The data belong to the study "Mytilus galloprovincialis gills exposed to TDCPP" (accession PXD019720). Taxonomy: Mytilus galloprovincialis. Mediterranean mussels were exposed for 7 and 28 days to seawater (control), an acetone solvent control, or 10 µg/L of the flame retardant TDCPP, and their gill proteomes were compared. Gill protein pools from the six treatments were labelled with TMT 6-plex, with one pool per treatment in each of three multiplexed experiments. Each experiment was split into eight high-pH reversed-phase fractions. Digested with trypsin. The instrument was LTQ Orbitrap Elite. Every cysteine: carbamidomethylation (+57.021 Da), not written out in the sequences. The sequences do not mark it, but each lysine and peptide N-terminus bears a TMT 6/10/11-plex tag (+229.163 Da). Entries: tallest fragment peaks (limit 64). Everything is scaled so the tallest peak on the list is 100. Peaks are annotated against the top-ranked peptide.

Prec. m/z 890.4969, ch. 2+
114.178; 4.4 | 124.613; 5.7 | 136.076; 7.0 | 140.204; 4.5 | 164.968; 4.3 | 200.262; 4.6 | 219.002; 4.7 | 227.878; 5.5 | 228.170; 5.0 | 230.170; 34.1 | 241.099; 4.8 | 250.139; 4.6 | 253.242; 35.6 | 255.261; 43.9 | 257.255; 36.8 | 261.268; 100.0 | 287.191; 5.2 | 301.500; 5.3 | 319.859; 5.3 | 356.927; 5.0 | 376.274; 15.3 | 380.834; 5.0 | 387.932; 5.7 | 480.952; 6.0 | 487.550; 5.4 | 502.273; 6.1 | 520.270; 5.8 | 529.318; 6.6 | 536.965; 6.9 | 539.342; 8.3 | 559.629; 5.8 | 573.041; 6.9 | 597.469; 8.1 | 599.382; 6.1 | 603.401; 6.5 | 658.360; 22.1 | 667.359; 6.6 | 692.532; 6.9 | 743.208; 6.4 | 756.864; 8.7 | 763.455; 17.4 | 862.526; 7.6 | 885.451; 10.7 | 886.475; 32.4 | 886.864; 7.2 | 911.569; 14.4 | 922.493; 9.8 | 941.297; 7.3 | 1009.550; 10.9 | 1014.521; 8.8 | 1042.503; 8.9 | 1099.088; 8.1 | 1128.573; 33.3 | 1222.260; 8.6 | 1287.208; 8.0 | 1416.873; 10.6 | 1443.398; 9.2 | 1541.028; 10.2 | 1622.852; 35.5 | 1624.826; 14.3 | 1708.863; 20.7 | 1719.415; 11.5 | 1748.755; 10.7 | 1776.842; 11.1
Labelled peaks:
376.274,y1
539.342,y2
1009.550,y6
287.191,b1
529.318,b3
658.360,b4
886.475,b6
1014.521,b7
1128.573,b8
136.076,imm(Y)
230.170,whole tag
Peptide: GLEEIDQNIYK
Chance of being right: 0.99
Not ruled out: nothing close
Modified residues: only the fixed ones; Molecular formula: C74[13C]8H132N16[15N]2O25; Calculated mass: 1778.9820 Da; Intensity explained: 23%; Cleavages seen: 9 of 10; From protein: Glycoside hydrolase family 5 domain-containing protein (MGAL_10B049370, A0A8B6EGW6); Residues: 238-248; Precursor neutral mass: 1778.979 Da; Order not fixed by the main ion series: L2-E3